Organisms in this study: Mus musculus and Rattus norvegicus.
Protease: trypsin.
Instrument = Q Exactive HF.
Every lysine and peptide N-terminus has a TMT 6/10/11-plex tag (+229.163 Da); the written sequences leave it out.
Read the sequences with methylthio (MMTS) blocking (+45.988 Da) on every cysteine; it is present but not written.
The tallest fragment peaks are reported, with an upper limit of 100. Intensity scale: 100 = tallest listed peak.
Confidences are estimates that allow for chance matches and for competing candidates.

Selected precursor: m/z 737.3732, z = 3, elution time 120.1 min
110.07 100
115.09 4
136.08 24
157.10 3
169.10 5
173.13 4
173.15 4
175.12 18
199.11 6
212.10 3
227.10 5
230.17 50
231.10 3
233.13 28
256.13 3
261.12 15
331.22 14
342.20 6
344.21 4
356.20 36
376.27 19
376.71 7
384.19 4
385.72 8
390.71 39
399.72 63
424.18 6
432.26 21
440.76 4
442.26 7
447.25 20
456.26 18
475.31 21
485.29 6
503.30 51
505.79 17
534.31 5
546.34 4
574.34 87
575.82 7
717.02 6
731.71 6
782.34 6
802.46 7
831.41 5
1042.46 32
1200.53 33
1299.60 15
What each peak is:
110.07  imm H
574.34  b4
399.72  b6++
503.30  b3
230.17  tag ion
390.71  b6-H2O++
356.20  b5++
1200.53  y10
1042.46  y8
233.13  internal-PY-CO
136.08  imm Y
432.26  b2
475.31  a3
447.25  b7-H2O++
175.12  y1
456.26  b7++
505.79  b8++
1299.60  y11
261.12  internal-PY
331.22  b1
575.82  b10-H2O++
424.18  internal-PYY
485.29  b3-H2O
782.34  y6
199.11  internal-TP
227.10  internal-PE
534.31  b9++
546.34  a4
384.19  y3-NH3
256.13  internal-GTP
157.10  internal-VG
ID: TTAAHSLVGTPYYMSPER
Match probability: 99%
Other possibilities: n/a
Modifications: only the fixed ones
Calculated monoisotopic mass: 2209.1040 Da
Mass error: -2.8 ppm
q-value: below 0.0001
Neutral mass: 2209.098 Da
Order not shown by the fragments: P11-Y12, Y13-E17